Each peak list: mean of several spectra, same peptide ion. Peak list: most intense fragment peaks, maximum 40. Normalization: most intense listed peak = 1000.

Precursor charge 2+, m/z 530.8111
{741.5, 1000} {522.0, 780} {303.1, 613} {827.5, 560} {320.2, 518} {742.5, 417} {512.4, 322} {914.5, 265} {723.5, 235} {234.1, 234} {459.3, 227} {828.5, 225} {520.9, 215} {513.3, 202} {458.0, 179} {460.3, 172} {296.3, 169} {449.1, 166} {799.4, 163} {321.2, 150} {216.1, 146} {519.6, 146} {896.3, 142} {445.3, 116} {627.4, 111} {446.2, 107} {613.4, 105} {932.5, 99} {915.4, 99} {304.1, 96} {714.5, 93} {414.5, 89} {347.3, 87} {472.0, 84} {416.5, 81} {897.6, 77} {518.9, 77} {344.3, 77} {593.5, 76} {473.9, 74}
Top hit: YRPPLSLSK
ID confidence: confident, 99%
Other candidates: none found
Modified residues: none | Formula: C49H81N13O13 | Calculated monoisotopic mass: 1059.6077 Da | Share of listed intensity explained: 59% | Cleavages seen: 5 of 8
Annotated peaks: y2 +SK 234.1; y3 +L 347.3; y7 741.5; b2 +YR 320.2; b5 +PPL 627.4; b6 +S 714.5; b7 +L 827.5; b8 +S 914.5; y2-18 216.1; b2-17 303.1; parent-18^2+ 522.0; y7 M+1 742.5; b7 M+1 828.5; b8 M+1 915.4

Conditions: The sample originates from Plasmodium falciparum. Fragmentation by CID. Fragment m/z values are accurate only to about 0.5.